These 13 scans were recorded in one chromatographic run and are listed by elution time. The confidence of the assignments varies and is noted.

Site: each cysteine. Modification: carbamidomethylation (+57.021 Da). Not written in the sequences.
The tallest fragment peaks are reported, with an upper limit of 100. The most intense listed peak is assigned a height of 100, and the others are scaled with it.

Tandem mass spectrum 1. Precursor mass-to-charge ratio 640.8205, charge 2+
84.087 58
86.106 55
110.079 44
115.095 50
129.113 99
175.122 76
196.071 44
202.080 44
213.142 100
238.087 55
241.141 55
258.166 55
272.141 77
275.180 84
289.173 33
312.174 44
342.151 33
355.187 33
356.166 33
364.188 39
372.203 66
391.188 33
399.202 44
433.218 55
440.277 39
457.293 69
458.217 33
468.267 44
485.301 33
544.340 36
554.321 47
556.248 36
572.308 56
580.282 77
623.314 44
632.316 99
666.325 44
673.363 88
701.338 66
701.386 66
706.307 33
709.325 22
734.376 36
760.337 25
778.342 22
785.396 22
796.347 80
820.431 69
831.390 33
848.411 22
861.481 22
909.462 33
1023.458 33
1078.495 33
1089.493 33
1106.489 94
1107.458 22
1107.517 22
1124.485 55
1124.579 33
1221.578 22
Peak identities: 175.122 is y1+ | 433.218 is y4+ | 580.282 is y5+ | 709.325 is y6+ | 796.347 is y7+ | 372.203 is b3+ | 572.308 is b5+ | 848.411 is b7+ | 778.342 is y7-H2O+ | 1107.517 is y10-NH3+ | 831.390 is b7-NH3+ | 1089.493 is b10-NH3+ | 129.113 is a1+ | 820.431 is a7+ | 632.316 is p-NH3++
Plausible peptides:
  RTNLSEFGSNR (prob. 99%)
Molecular formula: C52H85N19O19 | Precursor mass error: -0.4 ppm | Cleavages seen: 6 of 10 | Protein match: DNA gyrase subunit A (gyrA, A0A1A9HCN4) | Location: 625-635

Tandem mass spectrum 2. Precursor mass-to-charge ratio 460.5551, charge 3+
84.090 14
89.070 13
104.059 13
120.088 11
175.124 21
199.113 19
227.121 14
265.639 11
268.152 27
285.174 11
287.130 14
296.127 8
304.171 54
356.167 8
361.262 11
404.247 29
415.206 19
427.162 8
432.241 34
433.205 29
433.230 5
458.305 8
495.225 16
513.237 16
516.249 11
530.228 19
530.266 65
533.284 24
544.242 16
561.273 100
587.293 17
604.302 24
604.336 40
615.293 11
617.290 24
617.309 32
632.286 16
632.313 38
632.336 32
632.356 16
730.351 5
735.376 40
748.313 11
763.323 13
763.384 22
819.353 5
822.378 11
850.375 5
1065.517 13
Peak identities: 433.205 is y3+ | 530.266 is y4+ | 617.290 is y5+ | 819.353 is y7+ | 432.241 is b3+ | 561.273 is b4+ | 632.313 is b5+ | 850.375 is b7+ | 287.130 is y2-NH3+ | 513.237 is y4-NH3+ | 415.206 is b3-NH3+ | 544.242 is b4-NH3+ | 615.293 is b5-NH3+ | 530.228 is b9-NH3++ | 404.247 is a3+ | 533.284 is a4+
Plausible peptides:
  RQFEAMSPEER (prob. 99%)
Molecular formula: C57H90N18O20S | Precursor mass error: +9.8 ppm | Cleavages seen: 6 of 10

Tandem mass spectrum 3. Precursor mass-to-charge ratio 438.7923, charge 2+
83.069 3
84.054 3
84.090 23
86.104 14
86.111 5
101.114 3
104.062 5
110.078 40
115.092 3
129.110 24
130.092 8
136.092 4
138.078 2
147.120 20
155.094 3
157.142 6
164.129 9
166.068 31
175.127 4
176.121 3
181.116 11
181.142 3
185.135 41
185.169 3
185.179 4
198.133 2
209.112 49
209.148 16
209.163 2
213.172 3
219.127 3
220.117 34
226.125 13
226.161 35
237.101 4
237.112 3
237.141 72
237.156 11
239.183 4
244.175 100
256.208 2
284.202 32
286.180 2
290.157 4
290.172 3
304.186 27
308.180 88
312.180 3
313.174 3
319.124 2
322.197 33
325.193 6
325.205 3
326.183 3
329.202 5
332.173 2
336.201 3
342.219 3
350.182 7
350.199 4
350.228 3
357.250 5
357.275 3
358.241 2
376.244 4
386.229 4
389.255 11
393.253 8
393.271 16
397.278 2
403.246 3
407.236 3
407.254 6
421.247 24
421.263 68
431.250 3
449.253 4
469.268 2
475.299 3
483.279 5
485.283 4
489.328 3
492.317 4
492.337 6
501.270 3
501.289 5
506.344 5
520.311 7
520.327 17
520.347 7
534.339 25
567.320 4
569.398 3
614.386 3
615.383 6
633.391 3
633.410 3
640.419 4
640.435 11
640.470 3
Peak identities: 357.250 is y3+ | 569.398 is y5+ | 640.435 is y6+ | 389.255 is y7++ | 421.263 is b4+ | 520.327 is b5+ | 633.410 is b6+ | 219.127 is b2-H2O+ | 290.157 is b3-H2O+ | 403.246 is b4-H2O+
Plausible peptides:
  VHALVIPK (prob. 90%)
Molecular formula: C42H73N11O9 | Precursor mass error: +12.3 ppm | Cleavages seen: 6 of 7 | Protein match: Uncharacterized HIT-like protein HP_0404 (HP_0404, P64382) | Location: 35-42

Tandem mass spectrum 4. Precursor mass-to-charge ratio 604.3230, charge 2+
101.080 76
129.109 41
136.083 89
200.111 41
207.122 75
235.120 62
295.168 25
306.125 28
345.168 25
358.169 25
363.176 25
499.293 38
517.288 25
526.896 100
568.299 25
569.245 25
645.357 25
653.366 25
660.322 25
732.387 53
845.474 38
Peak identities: 517.288 is y4+ | 645.357 is y5+ | 732.387 is y6+ | 845.474 is y7+ | 499.293 is y4-H2O+
Plausible peptides:
  YAQISQEIQK (prob. 90%)
Molecular formula: C53H86N14O18 | Precursor mass error: +5.8 ppm | Cleavages seen: 4 of 9

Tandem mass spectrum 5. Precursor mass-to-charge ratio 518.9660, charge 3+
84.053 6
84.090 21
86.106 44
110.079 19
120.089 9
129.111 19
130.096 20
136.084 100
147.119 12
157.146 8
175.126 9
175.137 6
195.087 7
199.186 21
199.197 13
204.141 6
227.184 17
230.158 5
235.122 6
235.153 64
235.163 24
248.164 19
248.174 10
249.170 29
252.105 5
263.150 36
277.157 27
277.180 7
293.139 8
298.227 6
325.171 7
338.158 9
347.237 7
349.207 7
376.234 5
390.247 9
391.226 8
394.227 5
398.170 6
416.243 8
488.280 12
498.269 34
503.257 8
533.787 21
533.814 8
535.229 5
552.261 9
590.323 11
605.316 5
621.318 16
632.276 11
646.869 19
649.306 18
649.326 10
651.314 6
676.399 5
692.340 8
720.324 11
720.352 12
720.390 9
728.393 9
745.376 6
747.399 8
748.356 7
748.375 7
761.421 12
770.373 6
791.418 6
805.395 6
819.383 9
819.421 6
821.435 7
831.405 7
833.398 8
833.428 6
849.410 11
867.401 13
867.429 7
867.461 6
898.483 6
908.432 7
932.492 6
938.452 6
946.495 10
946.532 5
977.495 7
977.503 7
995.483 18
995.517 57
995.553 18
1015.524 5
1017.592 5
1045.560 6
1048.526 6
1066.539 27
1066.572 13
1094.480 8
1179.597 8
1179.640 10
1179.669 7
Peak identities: 277.157 is b2+ | 590.323 is b5+ | 867.429 is b7+ | 1179.640 is b10+ | 849.410 is b7-H2O+
Plausible peptides:
  IYNAKNYALKTQK (prob. 35%)

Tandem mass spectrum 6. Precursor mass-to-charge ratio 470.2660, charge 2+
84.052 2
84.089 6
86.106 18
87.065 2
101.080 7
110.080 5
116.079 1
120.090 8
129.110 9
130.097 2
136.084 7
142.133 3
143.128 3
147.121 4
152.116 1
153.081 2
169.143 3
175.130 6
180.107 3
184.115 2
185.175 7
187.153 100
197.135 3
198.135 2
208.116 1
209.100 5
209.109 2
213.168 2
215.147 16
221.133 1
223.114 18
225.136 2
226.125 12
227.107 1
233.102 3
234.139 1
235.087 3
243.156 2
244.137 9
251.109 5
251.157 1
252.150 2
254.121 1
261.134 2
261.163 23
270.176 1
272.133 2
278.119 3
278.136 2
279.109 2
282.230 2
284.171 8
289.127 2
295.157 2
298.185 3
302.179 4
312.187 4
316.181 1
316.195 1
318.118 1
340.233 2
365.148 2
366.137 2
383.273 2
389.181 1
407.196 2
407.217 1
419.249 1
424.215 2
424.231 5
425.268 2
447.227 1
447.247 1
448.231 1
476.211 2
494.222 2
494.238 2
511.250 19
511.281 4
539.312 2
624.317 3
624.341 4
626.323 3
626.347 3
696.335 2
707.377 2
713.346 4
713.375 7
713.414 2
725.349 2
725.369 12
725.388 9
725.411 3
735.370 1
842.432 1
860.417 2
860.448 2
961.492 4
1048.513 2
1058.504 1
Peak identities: 424.215 is y3+ | 511.250 is y4+ | 624.341 is y5+ | 725.388 is y6+ | 316.181 is b3+ | 407.196 is y3-NH3+ | 494.222 is y4-NH3+ | 707.377 is y6-H2O+
Plausible peptides:
  TLTISYNK (prob. 90%)
Molecular formula: C42H70N10O14 | Precursor mass error: +10.8 ppm | Cleavages seen: 4 of 7 | Protein match: ATP synthase gamma chain (atpG, P56082) | Location: 273-280

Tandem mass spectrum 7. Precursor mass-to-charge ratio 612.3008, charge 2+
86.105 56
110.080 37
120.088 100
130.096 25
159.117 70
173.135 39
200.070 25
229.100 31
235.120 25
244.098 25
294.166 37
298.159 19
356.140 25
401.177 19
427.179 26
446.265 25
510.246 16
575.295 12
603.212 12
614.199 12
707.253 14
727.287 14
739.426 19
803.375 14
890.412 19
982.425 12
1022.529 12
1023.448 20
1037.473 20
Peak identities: 446.265 is y4+ | 575.295 is y5+ | 803.375 is y7+ | 890.412 is y8+ | 1037.473 is y9+ | 510.246 is y9-H2O++
Plausible peptides:
  SVFSNNEGELK (prob. 90%)
Molecular formula: C52H82N14O20 | Precursor mass error: +3.3 ppm | Cleavages seen: 5 of 10 | Protein match: 6-carboxy-5,6,7,8-tetrahydropterin synthase (queD, Q9ZKR8) | Location: 118-128

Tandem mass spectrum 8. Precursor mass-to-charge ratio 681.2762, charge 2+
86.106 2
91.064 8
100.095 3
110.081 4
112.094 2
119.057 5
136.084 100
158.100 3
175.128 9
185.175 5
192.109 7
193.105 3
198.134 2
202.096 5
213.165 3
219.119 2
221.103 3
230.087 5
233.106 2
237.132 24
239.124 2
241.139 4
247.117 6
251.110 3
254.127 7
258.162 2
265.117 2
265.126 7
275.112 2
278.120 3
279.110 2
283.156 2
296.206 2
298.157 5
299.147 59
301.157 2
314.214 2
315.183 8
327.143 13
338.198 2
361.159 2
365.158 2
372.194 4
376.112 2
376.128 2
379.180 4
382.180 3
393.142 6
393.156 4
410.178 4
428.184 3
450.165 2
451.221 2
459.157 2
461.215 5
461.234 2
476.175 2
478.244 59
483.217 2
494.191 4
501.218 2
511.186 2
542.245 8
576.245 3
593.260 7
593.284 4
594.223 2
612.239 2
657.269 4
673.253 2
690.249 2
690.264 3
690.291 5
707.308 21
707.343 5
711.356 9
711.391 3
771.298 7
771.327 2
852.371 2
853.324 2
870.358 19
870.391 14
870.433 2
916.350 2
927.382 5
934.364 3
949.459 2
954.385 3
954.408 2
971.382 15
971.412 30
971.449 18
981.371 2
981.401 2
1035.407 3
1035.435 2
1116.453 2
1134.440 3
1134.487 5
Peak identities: 379.180 is y3+ | 542.245 is y4+ | 657.269 is y5+ | 771.298 is y6+ | 934.364 is y7+ | 1035.407 is y8+ | 428.184 is b3+ | 478.244 is y4-CH4SO+ | 916.350 is y7-H2O+ | 1134.487 is y9-CH4SO+ | 410.178 is b3-H2O+
Plausible peptides:
  YYTYNDYGM(ox)R (prob. 90%)
Molecular formula: C61H80N14O20S | Precursor mass error: -1.1 ppm | Cleavages seen: 6 of 9

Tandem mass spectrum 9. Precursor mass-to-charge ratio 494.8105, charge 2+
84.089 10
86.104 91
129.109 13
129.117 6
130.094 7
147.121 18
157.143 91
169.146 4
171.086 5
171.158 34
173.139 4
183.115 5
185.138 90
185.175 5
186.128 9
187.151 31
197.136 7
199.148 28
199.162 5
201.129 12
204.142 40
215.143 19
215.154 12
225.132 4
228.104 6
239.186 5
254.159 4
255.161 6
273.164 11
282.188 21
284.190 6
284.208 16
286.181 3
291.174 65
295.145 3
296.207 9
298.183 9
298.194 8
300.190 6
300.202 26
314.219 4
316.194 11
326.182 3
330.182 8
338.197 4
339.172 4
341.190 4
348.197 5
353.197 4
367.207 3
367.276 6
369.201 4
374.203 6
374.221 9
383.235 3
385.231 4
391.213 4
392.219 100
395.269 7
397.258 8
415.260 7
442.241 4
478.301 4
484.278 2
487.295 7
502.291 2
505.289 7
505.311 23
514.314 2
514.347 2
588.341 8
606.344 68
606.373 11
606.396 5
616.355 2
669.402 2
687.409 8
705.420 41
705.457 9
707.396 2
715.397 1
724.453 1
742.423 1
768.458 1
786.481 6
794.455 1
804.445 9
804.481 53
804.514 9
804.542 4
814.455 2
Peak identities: 392.219 is y4+ | 505.289 is y5+ | 606.344 is y6+ | 705.420 is y7+ | 804.481 is y8+ | 374.203 is y4-H2O+ | 487.295 is y5-H2O+ | 588.341 is y6-H2O+ | 687.409 is y7-H2O+ | 786.481 is y8-H2O+ | 300.190 is int(VVT)
Plausible peptides:
  AIVVTITSGK (prob. 99%)
Molecular formula: C44H81N11O14 | Precursor mass error: +10.1 ppm | Cleavages seen: 5 of 9 | Protein match: Septum site-determining protein MinD (minD, O25098) | Location: 2-11

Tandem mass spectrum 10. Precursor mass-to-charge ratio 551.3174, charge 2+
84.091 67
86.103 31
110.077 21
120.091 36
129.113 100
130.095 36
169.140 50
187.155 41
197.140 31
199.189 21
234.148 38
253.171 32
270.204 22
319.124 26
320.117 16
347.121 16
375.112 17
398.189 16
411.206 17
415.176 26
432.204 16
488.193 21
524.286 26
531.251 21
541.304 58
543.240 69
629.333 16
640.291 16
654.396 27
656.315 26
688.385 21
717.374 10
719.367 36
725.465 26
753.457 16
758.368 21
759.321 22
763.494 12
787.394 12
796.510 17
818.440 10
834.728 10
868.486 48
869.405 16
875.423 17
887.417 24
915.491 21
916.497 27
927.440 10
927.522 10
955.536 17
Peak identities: 234.148 is y2+ | 541.304 is b5+ | 654.396 is b6+ | 753.457 is b7+ | 868.486 is b8+ | 955.536 is b9+ | 253.171 is b2-NH3+ | 524.286 is b5-NH3+ | 725.465 is a7+ | 927.522 is a9+ | 129.113 is immonium R
Plausible peptides:
  IRVGDIVDSK (prob. 95%)
Molecular formula: C47H84N14O16 | Precursor mass error: +1.2 ppm | Cleavages seen: 5 of 9 | Protein match: Outer membrane protein assembly factor BamA (bamA, O25369) | Location: 94-103

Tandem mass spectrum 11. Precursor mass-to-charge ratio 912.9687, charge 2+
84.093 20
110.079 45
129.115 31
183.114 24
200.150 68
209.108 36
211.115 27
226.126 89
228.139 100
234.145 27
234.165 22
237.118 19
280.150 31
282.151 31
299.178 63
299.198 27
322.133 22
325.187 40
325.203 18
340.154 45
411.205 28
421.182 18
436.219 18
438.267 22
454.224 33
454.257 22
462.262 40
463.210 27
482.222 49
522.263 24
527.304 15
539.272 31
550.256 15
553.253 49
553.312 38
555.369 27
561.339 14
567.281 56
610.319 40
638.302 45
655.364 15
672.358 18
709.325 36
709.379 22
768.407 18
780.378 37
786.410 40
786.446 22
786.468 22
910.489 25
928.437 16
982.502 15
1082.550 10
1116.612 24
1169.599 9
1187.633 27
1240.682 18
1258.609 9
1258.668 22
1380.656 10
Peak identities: 234.145 is y2+ | 462.262 is y4+ | 786.446 is y7+ | 1116.612 is y10+ | 1187.633 is y11+ | 1258.668 is y12+ | 567.281 is b5+ | 638.302 is b6+ | 780.378 is b8+ | 672.358 is y6-NH3+ | 1240.682 is y12-H2O+ | 610.319 is a6+
Plausible peptides:
  NIAMHAAAMKPQVLDSK (prob. 90%)
Molecular formula: C78H133N23O23S2 | Precursor mass error: -8.6 ppm | Cleavages seen: 7 of 16 | Protein match: Elongation factor Ts (tsf, A0A438ZK45) | Location: 187-203

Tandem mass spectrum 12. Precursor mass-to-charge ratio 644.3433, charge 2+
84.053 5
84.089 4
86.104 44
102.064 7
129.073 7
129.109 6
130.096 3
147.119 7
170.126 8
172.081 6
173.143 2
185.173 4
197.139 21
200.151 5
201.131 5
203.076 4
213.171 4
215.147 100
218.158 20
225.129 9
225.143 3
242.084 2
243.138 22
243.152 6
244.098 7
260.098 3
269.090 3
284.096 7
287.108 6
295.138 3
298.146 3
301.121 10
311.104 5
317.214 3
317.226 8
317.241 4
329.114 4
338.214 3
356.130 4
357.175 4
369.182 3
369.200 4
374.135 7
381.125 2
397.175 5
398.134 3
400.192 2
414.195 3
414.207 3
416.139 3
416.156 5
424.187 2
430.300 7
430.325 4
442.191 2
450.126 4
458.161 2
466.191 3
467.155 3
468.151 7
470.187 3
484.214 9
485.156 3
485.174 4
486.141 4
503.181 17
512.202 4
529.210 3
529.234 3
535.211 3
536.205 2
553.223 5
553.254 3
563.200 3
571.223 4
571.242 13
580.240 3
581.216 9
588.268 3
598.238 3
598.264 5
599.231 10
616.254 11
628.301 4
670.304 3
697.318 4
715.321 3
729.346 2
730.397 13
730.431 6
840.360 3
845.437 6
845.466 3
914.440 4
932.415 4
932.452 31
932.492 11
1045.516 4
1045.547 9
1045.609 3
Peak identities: 317.214 is y3+ | 430.300 is y4+ | 730.397 is y7+ | 845.437 is y8+ | 932.452 is y9+ | 1045.547 is y10+ | 243.138 is b2+ | 729.346 is b7+ | 414.207 is y8-H2O++ | 914.440 is y9-H2O+ | 338.214 is b3-H2O+ | 840.360 is b8-H2O+
Plausible peptides:
  EIISDGNELVAK (prob. 90%)
Molecular formula: C55H94N14O21 | Precursor mass error: +0.2 ppm | Cleavages seen: 7 of 11

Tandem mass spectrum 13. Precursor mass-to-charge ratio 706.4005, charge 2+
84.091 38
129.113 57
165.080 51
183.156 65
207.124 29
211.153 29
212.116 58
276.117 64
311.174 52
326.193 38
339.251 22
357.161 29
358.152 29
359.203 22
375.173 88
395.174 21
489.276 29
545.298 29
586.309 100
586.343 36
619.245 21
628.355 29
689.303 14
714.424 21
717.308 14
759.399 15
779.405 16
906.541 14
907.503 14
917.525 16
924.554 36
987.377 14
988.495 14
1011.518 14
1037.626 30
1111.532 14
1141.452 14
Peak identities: 489.276 is y4+ | 586.309 is y5+ | 714.424 is y6+ | 924.554 is y8+ | 1037.626 is y9+ | 375.173 is b3+ | 906.541 is y8-H2O+ | 311.174 is b3-CH4SO+ | 357.161 is b3-H2O+
Plausible peptides:
  M(ox)QVIPLKPLDNK (prob. 90%)
Molecular formula: C63H110N16O18S | Precursor mass error: -2.8 ppm | Cleavages seen: 5 of 11

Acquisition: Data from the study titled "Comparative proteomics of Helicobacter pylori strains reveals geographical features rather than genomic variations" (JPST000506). Sample details: organism: Helicobacter pylori. Enzyme used for proteolysis: trypsin.